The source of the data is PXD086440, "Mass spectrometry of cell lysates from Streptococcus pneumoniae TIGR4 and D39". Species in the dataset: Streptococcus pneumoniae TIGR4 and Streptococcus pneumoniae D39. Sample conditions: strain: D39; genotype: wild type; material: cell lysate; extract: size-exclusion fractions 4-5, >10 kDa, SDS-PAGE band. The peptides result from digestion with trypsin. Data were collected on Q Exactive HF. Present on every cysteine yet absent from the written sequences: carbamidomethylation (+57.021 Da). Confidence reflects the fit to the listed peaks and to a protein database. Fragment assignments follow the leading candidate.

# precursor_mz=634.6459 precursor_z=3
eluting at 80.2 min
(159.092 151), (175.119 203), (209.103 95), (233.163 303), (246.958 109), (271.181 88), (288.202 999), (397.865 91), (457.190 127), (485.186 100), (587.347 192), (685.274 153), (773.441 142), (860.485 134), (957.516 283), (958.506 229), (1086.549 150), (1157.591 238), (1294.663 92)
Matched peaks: 175.12 [y1 +R] | 288.20 [y2 +L] | 587.35 [y5 +LAD] | 773.44 [y6 +W] | 957.52 [y8 +PS] | 1086.55 [y9 +E] | 1157.59 [y10 +A] | 1294.66 [y11 +H] | 271.18 [y2-17] | 233.16 [a2] | 209.10 [internal HA] | 159.09 [imm. W]
Top hit: LFSEMHAEPSWLADLR - 99%
Precursor error: +0.9 ppm
Explained intensity: 76%
Backbone bonds with an ion: 8 of 15
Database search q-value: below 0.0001
Protein: FeS assembly protein SufD (sufD, A0A0H2ZMP6)
Order not shown by the fragments: L1-M5, P9-S10, L12-D14